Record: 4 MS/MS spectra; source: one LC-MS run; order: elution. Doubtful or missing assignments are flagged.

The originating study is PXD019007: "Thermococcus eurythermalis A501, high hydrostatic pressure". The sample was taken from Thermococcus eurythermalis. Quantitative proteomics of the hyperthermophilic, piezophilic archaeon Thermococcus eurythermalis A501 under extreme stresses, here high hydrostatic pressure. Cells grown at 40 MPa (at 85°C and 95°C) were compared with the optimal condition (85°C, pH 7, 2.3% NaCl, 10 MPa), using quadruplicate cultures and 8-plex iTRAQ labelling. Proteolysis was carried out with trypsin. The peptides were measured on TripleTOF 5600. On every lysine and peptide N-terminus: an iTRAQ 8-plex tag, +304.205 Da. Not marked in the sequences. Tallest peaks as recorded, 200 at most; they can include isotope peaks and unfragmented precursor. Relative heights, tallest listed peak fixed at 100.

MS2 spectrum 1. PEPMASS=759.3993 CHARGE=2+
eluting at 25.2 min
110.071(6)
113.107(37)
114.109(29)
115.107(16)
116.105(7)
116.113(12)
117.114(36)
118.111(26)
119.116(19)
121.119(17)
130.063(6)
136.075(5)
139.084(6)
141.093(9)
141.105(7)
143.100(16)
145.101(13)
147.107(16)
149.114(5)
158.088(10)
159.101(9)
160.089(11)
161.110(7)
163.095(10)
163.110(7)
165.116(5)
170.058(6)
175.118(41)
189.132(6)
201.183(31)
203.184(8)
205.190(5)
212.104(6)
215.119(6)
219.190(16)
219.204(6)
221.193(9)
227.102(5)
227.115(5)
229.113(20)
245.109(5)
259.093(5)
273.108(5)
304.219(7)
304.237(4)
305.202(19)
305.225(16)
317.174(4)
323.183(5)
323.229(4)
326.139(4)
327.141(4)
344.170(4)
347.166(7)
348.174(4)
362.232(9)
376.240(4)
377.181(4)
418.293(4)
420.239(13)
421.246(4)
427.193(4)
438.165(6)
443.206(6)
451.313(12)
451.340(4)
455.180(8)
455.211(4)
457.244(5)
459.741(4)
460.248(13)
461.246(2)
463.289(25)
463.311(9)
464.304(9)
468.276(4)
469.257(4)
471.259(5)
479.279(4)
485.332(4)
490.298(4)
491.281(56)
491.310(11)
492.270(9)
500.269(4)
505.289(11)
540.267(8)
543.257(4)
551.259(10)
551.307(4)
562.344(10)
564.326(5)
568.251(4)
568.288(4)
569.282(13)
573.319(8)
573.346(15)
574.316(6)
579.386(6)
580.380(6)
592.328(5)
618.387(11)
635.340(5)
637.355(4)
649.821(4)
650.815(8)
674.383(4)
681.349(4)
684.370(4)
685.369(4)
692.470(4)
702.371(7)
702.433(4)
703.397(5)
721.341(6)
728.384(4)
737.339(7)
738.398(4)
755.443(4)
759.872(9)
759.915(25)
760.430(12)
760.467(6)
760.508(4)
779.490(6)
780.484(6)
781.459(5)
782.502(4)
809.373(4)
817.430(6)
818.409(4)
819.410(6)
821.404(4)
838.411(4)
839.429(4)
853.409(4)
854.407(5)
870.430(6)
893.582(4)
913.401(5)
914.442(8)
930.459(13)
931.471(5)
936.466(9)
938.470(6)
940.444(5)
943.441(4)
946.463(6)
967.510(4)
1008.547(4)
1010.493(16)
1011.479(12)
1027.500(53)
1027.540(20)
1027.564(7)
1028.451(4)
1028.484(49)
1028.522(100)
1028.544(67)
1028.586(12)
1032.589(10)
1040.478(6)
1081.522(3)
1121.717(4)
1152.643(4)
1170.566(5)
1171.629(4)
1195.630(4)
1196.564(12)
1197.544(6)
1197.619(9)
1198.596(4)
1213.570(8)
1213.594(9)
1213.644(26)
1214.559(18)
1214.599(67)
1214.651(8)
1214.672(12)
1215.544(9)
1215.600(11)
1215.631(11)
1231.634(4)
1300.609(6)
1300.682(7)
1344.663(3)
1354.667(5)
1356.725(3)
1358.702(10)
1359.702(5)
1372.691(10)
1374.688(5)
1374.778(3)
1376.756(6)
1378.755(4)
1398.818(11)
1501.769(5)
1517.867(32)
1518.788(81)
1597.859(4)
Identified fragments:
mz,ion
113.107,reporter
114.109,reporter
115.107,reporter
116.105,reporter
116.113,reporter
117.114,reporter
118.111,reporter
119.116,reporter
121.119,reporter
175.118,y1
347.166,y3
460.248,y4
674.383,a3
684.370,b3-H2O
702.371,y6
930.459,y8
931.471,y8 M+1
1010.493,y9-NH3
1027.500,y9
1171.629,b7
Proposed sequence: WPNNELIGDR 0.90
PTMs: only the fixed ones | Precursor error: -6.6 ppm

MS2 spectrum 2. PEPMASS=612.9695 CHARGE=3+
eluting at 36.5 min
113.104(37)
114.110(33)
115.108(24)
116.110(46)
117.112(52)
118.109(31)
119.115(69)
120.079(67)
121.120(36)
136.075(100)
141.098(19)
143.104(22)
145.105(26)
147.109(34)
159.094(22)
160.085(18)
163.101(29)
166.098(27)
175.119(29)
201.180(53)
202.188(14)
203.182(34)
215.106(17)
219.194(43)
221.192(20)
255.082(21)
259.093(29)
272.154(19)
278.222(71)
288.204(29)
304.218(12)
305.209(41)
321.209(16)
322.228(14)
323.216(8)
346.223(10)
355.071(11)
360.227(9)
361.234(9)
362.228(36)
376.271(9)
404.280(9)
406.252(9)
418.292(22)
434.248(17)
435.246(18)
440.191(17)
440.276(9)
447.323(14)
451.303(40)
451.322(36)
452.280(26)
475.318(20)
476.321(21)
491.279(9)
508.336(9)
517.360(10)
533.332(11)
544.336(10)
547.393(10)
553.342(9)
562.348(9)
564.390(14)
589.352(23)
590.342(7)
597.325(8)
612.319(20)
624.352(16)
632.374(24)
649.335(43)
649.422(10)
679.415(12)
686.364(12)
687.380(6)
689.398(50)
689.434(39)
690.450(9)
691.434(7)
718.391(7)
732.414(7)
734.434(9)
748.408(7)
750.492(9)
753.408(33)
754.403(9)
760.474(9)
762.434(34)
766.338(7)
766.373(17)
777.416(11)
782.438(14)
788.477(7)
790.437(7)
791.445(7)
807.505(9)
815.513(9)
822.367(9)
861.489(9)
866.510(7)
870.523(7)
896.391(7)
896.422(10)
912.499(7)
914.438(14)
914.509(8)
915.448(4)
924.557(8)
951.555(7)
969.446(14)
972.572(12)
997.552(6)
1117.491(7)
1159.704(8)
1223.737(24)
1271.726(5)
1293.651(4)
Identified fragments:
mz,ion
113.104,reporter
114.110,reporter
115.108,reporter
116.110,reporter
117.112,reporter
118.109,reporter
119.115,reporter
121.120,reporter
136.075,Y immonium
175.119,y1
288.204,y2
418.292,b1
447.323,a2
475.318,b2
589.352,b3
766.373,y6
777.416,b5
1117.491,y9
Proposed sequence: IGNMGYMTFDDIR 0.50 / other 0.50

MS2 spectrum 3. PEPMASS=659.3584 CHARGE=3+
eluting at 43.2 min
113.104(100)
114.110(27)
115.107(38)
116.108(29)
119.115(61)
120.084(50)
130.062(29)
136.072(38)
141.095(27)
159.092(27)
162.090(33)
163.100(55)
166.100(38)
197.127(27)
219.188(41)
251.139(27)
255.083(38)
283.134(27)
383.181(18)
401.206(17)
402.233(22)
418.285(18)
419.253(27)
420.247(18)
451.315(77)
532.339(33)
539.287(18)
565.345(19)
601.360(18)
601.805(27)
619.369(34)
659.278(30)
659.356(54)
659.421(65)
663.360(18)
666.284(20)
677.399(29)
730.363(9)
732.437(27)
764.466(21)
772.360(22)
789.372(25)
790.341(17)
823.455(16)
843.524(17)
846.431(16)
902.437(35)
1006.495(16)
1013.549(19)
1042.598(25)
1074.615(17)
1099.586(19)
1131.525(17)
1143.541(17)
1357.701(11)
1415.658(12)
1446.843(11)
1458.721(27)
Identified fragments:
mz,ion
113.104,reporter
114.110,reporter
115.107,reporter
116.108,reporter
119.115,reporter
419.253,b1
532.339,b2
601.360,b3-H2O
619.369,b3
659.356,precursor^3+
789.372,y6
1074.615,b7
1131.525,y9
1357.701,y11
Proposed sequence: NISLLNDLQDELER 0.55 / other 0.45

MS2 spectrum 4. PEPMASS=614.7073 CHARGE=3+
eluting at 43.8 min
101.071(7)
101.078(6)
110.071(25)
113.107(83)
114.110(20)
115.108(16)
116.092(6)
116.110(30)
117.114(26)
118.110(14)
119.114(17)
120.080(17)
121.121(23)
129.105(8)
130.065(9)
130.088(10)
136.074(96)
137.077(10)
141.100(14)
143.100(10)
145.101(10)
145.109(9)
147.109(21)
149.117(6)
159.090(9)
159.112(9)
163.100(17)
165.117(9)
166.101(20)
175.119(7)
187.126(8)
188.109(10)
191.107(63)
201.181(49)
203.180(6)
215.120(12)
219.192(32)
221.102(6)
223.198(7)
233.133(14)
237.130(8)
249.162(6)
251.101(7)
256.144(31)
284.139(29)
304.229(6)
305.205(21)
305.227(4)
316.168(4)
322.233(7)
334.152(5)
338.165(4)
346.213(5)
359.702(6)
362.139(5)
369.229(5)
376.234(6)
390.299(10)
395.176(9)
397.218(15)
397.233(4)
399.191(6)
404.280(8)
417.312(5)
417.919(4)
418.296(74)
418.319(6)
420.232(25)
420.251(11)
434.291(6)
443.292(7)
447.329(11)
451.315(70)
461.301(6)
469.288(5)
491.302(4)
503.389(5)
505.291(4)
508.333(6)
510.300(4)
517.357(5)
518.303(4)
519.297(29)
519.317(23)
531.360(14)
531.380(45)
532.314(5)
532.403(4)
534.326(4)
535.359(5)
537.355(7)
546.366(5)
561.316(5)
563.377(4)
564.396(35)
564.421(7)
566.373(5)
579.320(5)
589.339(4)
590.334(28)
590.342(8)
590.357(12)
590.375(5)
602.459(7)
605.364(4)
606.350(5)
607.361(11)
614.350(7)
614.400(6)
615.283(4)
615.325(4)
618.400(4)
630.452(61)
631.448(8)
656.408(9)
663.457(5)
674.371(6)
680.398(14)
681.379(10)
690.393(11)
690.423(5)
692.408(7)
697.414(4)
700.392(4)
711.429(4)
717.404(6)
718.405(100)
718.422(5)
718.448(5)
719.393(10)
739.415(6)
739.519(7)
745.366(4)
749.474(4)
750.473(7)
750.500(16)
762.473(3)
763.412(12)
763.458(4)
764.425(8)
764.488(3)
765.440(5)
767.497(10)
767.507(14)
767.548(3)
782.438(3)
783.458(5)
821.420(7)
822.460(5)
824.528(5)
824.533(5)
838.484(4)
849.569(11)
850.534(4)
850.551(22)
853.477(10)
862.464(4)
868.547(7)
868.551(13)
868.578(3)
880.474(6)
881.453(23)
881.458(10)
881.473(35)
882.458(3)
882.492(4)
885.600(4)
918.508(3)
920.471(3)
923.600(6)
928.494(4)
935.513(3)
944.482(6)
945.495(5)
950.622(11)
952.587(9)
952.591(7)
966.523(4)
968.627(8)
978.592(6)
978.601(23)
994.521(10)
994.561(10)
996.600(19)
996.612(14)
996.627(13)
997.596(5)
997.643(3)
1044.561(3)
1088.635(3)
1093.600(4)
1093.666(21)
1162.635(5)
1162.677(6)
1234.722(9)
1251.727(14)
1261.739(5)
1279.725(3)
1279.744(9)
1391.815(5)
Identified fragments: nothing assigned
Proposed sequence: no peptide assigned
Some peaks fit a peptide that may have been co-isolated: DVAQYLVSVLK [z=3] - y1 451.315, b3 590.342, b4 718.405, y4 750.500, y5 849.569, b5 881.473, b9 1279.725